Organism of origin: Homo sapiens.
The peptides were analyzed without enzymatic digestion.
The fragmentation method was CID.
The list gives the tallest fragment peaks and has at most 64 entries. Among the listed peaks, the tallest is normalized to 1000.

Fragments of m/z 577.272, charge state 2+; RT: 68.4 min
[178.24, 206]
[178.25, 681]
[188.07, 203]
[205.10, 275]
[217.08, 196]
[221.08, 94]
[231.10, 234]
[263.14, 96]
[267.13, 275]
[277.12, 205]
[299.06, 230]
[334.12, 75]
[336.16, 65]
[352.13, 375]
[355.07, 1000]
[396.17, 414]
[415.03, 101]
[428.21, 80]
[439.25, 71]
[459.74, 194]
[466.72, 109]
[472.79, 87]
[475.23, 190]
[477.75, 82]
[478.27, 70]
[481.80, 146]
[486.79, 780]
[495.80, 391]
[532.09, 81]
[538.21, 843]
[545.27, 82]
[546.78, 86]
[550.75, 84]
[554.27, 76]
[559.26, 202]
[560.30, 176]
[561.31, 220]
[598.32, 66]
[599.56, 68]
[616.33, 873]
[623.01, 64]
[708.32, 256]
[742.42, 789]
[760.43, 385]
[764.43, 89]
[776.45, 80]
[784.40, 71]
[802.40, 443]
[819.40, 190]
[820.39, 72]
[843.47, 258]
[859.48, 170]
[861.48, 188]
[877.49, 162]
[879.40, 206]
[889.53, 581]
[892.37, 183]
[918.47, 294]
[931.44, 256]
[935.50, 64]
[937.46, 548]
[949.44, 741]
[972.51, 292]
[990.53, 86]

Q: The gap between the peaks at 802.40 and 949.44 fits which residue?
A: Peak-to-peak difference 147.04; matches methionine (M) with oxidation, residue mass 147.04.

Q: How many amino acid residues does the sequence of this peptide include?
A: A total of 9 residues.

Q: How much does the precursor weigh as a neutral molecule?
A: Subtract 1.00728 from the m/z and multiply the result by 2: 1152.529 Da.

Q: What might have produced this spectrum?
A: SETKGIWM(ox)W [near certain, 99%]

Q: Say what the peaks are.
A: 205.10 = y1 +W | 352.13 = y2 +M(ox) | 538.21 = y3 +W | 708.32 = y5 +GI | 937.46 = y7 +TK | 217.08 = b2 +SE | 616.33 = b6 | 802.40 = b7 +W | 949.44 = b8 +M(ox) | 475.23 = b8^2+ | 334.12 = y2-H2O | 428.21 = b4-H2O | 598.32 = b6-H2O | 784.40 = b7-H2O | 931.44 = b8-H2O | 545.27 = p-CH4SO^2+

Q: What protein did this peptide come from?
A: Guanylate-binding protein 7 (GBP7, Q8N8V2), residues 73 to 81 (not unique: other genes encoding it, 2).

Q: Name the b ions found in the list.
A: b2, b6, b7 and b8.

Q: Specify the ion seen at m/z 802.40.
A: The ion b7 gives the peak at m/z 802.40; it corresponds to the first 7 residues (SETKGIW), charge 1+.